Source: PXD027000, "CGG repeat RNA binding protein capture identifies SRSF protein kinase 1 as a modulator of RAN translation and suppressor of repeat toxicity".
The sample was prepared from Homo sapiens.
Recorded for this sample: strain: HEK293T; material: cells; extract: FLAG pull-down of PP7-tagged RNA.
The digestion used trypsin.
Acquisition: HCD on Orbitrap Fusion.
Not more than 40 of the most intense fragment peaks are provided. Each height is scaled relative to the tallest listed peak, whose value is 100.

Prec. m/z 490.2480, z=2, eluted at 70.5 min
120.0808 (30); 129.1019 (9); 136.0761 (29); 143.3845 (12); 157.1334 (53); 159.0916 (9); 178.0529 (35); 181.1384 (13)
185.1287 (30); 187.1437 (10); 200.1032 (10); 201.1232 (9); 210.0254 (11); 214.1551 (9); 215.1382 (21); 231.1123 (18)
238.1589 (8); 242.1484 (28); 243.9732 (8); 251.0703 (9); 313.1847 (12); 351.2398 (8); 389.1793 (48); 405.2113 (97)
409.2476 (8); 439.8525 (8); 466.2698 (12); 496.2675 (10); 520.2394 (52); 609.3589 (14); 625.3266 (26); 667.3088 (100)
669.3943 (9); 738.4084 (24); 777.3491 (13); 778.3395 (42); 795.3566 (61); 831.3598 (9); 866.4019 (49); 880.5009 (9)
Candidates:
- LAQFDYGR(+10.01)	very high
Calculated mass: 978.4798 Da
Explained intensity: 67%
Bond coverage: 7 of 7
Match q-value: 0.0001
Precursor neutral mass: 978.481 Da
Assignments: 120.0808 = imm F, 136.0761 = imm Y, 157.1334 = a2, 185.1287 = b2, 200.1032 = internal AQ, 242.1484 = y2, 313.1847 = b3, 389.1793 = y6-H2O^2, 405.2113 = y3, 520.2394 = y4, 667.3088 = y5, 777.3491 = b7-H2O, 778.3395 = b7-NH3, 795.3566 = b7, 866.4019 = y7